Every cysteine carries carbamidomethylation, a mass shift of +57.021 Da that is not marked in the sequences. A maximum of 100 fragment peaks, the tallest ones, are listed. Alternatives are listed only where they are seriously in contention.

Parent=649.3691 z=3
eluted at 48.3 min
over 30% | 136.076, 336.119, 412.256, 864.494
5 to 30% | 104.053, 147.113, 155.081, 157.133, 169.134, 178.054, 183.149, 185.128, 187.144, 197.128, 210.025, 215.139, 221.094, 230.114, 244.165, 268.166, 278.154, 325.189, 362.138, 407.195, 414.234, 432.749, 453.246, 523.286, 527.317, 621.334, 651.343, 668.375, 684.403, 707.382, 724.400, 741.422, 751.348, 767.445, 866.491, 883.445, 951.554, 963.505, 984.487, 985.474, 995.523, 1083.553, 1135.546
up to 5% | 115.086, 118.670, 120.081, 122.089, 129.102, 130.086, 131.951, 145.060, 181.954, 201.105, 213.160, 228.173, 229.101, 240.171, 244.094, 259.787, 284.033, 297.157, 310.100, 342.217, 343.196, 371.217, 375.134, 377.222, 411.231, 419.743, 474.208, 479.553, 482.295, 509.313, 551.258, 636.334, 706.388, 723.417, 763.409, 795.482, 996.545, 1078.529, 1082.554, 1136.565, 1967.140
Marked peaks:
y1 147.113
y2 244.165
y4 412.256
y6 668.375
y7 767.445
y8 864.494
y8^2 432.749
y9 995.523
b2 185.128
b4 414.234
b5 527.317
b6 684.403
b7 741.422
b7^2 371.217
b8^2 419.743
b9 951.554
y1-H2O 129.102
y1-NH3 130.086
y5-NH3 523.286
y6-NH3 651.343
b3-H2O 268.166
b5-H2O 509.313
b7-H2O 723.417
b7-NH3 724.400
b8-NH3^2 411.231
a2 157.133
int GP 155.081
int PV-CO 169.134
int PV 197.128
int MP-CO 201.105
int MP 229.101
int TQ 230.114
int QPA 297.157
int PVQ 325.189
int TQL 343.196
int PVQQ 453.246
int PVQQPA 621.334
Imm-M 104.053
Peptide candidates:
#1 LATQLR(cit)GPLMPVQQPAPK, highly likely, 90%
Modified residues: citrullination on R6; Chemical formula: C87H148N24O24S; Theoretical neutral mass: 1945.0819 Da; Matched intensity: 56%; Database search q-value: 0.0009; Residues whose order the peaks leave open: L1-A2, T3-Q4, P15-A16

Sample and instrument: The digesting enzyme was trypsin. Which instrument and fragmentation? Q Exactive and HCD.